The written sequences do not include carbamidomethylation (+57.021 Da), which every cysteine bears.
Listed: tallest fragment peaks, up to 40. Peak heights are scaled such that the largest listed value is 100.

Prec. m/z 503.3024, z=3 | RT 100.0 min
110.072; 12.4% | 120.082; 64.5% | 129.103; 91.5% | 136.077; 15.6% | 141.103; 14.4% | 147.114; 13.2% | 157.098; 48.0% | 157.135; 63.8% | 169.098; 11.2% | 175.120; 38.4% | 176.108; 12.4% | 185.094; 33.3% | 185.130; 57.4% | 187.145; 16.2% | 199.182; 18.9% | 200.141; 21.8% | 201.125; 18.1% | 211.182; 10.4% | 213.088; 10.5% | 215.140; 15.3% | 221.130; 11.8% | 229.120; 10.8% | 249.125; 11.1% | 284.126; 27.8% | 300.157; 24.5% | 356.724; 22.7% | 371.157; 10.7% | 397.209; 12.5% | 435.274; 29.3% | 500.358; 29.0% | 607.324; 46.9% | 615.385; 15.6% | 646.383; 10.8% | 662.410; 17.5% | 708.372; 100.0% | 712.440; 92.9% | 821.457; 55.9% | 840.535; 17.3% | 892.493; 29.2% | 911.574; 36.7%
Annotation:
175.120  y1 +R
500.358  y4 +VLL
615.385  y5 +D
712.440  y6 +P
356.724  y6++
840.535  y7 +K
911.574  y8 +A
662.410  y12++
185.094  b2 +SP
371.157  b4 +AD
157.098  a2
284.126  internal PAD
300.157  internal ADL
397.209  internal PADL
Potential peptides:
1) SPADLIAKPDVLLR 0.99
Modified residues: none | Observed mass: 1506.885 Da
Probable co-eluting peptide: LAITGDIFR (2+), giving b2 185.130, y3 435.274, y5 607.324, y6 708.372, y7 821.457, y8 892.493

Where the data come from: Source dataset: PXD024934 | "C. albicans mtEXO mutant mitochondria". The specimen is from Candida albicans. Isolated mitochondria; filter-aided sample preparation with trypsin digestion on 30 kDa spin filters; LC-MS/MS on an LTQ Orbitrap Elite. Sample conditions: material: isolated mitochondria; extract: FASP trypsin digest. Digested with trypsin. Peptides were fragmented with HCD and the spectra were recorded on LTQ Orbitrap Elite.